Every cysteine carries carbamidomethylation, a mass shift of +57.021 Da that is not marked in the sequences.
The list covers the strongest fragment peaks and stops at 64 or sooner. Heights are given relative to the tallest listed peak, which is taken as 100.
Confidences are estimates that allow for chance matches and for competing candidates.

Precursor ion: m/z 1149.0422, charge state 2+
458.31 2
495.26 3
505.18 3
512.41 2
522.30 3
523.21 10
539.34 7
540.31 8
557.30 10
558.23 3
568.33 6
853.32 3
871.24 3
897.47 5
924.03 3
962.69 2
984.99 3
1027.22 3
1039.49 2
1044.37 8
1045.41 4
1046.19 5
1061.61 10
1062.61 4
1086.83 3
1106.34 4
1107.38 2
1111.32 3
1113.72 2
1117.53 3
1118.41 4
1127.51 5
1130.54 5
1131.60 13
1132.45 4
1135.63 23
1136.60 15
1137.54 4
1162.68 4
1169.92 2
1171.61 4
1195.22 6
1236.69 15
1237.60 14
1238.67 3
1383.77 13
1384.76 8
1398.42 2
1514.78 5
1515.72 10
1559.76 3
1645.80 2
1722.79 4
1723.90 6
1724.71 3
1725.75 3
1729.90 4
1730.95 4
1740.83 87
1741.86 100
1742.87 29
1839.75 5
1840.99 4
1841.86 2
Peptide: TGGNQVPEMFTPANTAIYEEK
Confidence in the match: 90%
Other contenders: none close
Modified residues: none; Monoisotopic mass: 2296.0682 Da; Precursor mass error: +0.7 ppm; Intensity explained: 66%; Cleavages seen: 7 of 20; From protein: Tyrosinase copper-binding domain-containing protein (KP509_05G097300, A0A8T2UP64); Location: 187-207; Taxon: Ceratopteris richardii
Interpreted peaks: 458.31 (b5) | 539.34 (b6-H2O) | 540.31 (b6-NH3) | 557.30 (b6) | 558.23 (b6 M+1) | 568.33 (y4) | 897.47 (b9-NH3) | 1061.61 (b10) | 1062.61 (b10 M+1) | 1117.53 (y10-H2O) | 1135.63 (y10) | 1136.60 (y10 M+1) | 1162.68 (b11) | 1236.69 (y11) | 1237.60 (y11 M+1) | 1383.77 (y12) | 1384.76 (y12 M+1) | 1514.78 (y13) | 1722.79 (y15-H2O) | 1723.90 (y15-NH3) | 1724.71 (y15-NH3 M+1) | 1729.90 (b17) | 1730.95 (b17 M+1) | 1740.83 (y15) | 1741.86 (y15 M+1)

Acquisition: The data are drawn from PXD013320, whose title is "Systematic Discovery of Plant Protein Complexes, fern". The origin of the sample is Ceratopteris richardii. Conditions of this sample: run type: fraction series; material: frond extract; extract: native extract, size exclusion chromatography. For digestion, trypsin was used. Tandem mass spectra were obtained on Orbitrap Fusion. Fragment m/z values are accurate only to about 0.5.